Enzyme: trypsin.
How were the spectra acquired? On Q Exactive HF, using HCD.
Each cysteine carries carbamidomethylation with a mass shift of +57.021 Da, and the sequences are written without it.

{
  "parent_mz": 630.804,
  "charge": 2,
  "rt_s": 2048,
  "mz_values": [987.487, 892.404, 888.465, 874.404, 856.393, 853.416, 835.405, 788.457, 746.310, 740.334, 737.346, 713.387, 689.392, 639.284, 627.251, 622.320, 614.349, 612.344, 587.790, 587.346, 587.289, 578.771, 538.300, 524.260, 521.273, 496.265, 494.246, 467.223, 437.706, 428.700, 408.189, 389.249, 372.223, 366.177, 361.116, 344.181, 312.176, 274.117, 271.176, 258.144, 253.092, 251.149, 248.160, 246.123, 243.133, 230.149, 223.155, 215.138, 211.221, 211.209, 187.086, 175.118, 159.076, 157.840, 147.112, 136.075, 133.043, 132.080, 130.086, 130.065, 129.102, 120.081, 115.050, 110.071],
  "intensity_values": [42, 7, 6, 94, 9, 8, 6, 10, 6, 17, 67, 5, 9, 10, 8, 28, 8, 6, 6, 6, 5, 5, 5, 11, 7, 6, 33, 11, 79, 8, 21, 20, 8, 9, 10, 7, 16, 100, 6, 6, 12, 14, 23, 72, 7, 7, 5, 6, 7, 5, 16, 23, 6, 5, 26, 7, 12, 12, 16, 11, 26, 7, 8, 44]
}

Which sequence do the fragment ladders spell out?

Precursor m/z 630.804, charge 2+, neutral mass 1259.593 Da.

y ladder as read from the C-terminus, with water plus a proton (19.018) as the base:
y1 147.112: +128.094 = K
y2 248.160: +101.048 = T
y3 408.189: +160.029 = C(+57.02)
y4 521.273: +113.084 = L/I
y5 622.320: +101.047 = T
y6 737.346: +115.026 = D
y7 874.404: +137.058 = H
y8 987.487: +113.083 = L/I
Between the last y ion and the whole peptide (MH+): 273.11 = a gap that fits C(+57.02) + L/I, or S + W (order open)

From a start of one proton (1.007), the b ions read from the N-terminal end:
b2 274.117: +273.110 = a gap that fits C(+57.02) + L/I, or S + W (order open)
b4 524.260: +250.143 = a gap that fits H + L/I (order open)
b5 639.284: +115.024 = D
b6 740.334: +101.050 = T
b7 853.416: +113.082 = L/I
Difference between MH+ less water and the last b ion: 389.17 = an unassigned stretch

Reading, N- to C-terminus: [gap 273.110]LHDTLCTK (unresolved stretches are given as masses). Any L could be I.

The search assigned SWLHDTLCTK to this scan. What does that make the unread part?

273.110 = SW (calculated 273.111)
Calculated mass 1259.597 Da; observed 1259.593 Da.

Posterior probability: 0.99
Ions assigned: 147.112: y1, 248.160: y2, 408.189: y3, 521.273: y4, 622.320: y5, 737.346: y6, 874.404: y7, 437.706: y7++, 987.487: y8, 494.246: y8++, 587.289: y9++, 274.117: b2, 524.260: b4, 639.284: b5, 740.334: b6, 853.416: b7, 129.102: y1-H2O, 130.086: y1-NH3, 230.149: y2-H2O, 856.393: y7-H2O, 428.700: y7-H2O++, 578.771: y9-NH3++, 835.405: b7-H2O, 246.123: a2, 496.265: a4, 215.138: internal TL, 223.155: internal LH-CO, 251.149: internal LH, 253.092: internal HD, 366.177: internal LHD, 467.223: internal LHDT, 110.071: imm(H), 133.043: imm(C(cam)), 587.790: y9++ isotope